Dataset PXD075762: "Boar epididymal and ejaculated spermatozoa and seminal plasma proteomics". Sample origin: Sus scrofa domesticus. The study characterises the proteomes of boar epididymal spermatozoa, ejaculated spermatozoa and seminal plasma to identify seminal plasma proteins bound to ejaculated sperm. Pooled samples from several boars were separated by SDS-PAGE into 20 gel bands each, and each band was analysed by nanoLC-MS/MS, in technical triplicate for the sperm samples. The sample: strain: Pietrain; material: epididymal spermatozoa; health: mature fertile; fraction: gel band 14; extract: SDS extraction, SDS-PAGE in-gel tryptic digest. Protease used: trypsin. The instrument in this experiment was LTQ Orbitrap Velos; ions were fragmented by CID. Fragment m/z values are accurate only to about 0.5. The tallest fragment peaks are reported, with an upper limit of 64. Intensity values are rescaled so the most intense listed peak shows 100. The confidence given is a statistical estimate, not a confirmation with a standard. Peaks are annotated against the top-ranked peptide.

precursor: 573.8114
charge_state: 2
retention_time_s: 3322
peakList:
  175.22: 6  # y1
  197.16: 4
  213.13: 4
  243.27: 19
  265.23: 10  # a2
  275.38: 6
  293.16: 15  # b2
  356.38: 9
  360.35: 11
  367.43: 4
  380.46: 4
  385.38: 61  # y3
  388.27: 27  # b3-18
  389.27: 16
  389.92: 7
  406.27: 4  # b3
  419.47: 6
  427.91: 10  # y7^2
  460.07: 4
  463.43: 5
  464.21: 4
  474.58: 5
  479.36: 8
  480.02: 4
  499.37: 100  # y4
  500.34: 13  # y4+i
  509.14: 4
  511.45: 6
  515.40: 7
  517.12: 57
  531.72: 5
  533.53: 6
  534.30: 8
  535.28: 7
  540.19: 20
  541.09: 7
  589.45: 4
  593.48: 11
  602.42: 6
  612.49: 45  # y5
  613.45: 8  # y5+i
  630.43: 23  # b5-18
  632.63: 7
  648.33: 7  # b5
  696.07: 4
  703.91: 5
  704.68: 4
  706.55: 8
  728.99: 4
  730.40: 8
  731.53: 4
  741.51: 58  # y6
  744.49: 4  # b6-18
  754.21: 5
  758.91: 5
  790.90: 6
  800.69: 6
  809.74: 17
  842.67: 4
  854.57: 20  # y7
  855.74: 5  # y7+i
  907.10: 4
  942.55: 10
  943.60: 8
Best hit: EYIEINPLR [confident, 99%]
Modified residues: none | Matched intensity: 52% | Bonds covered: 6 of 8 | Organism: Sus scrofa | Order not fixed by the main ion series: E1-Y2, P7-L8